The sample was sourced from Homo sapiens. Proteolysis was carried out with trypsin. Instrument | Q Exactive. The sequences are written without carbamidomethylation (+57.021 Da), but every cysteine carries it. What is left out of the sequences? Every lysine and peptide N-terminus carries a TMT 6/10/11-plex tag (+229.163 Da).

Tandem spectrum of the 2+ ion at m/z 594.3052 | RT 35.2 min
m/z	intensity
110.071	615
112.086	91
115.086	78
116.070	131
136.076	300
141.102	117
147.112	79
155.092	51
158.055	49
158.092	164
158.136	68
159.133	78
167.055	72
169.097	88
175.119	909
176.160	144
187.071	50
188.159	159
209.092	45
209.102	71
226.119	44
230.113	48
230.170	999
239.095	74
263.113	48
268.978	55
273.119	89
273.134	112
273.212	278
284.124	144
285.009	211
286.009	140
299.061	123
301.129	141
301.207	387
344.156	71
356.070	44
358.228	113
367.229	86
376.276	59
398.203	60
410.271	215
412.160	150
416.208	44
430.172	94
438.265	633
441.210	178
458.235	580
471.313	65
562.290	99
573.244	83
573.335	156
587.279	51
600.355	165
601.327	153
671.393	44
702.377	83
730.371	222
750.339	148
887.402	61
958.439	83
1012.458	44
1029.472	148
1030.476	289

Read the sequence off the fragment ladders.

Given a precursor m/z of 594.3052 and a charge of 2+, the neutral mass equals 1186.596 Da.

y series | from C-terminus | start H2O + H+ (19.018):
y1 175.119: +156.101 = R
y? 458.235: +283.116 = tentatively P + W, order unknown
y? 587.279: +129.044 = E
y? 750.339: +163.060 = Y
y? 887.402: +137.063 = H
Interval from the last y ion to the full peptide (MH+): 300.20 = A with the terminal +229.16

b series (read from the N-terminus; start 1.007, a proton):
b1 301.207: +300.200 = A with the terminal +229.16
b2 438.265: +137.058 = H
b3 601.327: +163.062 = Y
b4 730.371: +129.044 = E

From these steps alone: AHYE<gap 283.116>R.

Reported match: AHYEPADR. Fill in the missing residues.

- PAD: calculated 283.117, observed 283.116
Its calculated mass is 1186.593 Da, and the precursor gives 1186.596.

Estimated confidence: 0.99
Identified fragments:
m/z 110.071: imm H
m/z 112.086: imm R-17
m/z 136.076: imm Y
m/z 141.102: int(PA-28)
m/z 158.092: y1-17
m/z 169.097: int(PA)
m/z 175.119: y1
m/z 187.071: int(AD)
m/z 230.170: tag ion
m/z 273.119: y2-17
m/z 273.134: int(HY-28)
m/z 273.212: a1
m/z 284.124: int(PAD)
m/z 301.129: int(HY)
m/z 301.207: b1
m/z 344.156: y3-17
m/z 410.271: a2
m/z 412.160: int(HYE-18)
m/z 430.172: int(HYE)
m/z 438.265: b2
m/z 441.210: y4-17
m/z 458.235: y4
m/z 573.335: a3
m/z 587.279: y5
m/z 601.327: b3
m/z 702.377: a4
m/z 730.371: b4
m/z 750.339: y6
m/z 887.402: y7